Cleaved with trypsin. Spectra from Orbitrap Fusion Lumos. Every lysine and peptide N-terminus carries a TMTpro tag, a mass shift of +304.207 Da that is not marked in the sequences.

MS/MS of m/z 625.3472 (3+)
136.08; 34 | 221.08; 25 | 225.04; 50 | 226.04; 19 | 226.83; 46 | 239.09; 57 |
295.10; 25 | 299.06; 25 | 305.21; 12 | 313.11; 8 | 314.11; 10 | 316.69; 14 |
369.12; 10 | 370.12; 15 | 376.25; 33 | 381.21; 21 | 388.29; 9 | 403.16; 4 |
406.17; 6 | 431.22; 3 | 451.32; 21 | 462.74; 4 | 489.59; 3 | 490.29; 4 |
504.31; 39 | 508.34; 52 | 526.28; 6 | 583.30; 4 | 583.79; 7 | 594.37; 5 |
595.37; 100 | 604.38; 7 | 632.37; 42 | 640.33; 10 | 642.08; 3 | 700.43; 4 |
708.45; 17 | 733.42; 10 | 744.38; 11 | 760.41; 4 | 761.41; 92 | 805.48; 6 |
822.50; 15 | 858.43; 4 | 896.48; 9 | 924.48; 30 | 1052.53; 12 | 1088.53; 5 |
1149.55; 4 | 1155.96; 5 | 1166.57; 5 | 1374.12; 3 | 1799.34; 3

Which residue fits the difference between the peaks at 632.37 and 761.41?
The gap amounts to 129.04; the matching residue is glutamate (E) at residue mass 129.04.

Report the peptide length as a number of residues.
Its length is 11 residues.

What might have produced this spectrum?
AQQEYQNLSGK, probability 99%

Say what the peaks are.
m/z 136.08: Y immonium
m/z 305.21: intact tag
m/z 376.25: b1
m/z 406.17: int. YQN
m/z 451.32: y1
m/z 504.31: b2
m/z 508.34: y2
m/z 595.37: y3
m/z 604.38: a3
m/z 632.37: b3
m/z 708.45: y4
m/z 733.42: a4
m/z 744.38: b4-17
m/z 761.41: b4
m/z 805.48: y5-17
m/z 822.50: y5
m/z 896.48: a5
m/z 924.48: b5
m/z 1052.53: b6
m/z 1149.55: b7-17
m/z 1166.57: b7

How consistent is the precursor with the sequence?
Error +0.4 ppm vs. calculated m/z 625.3470.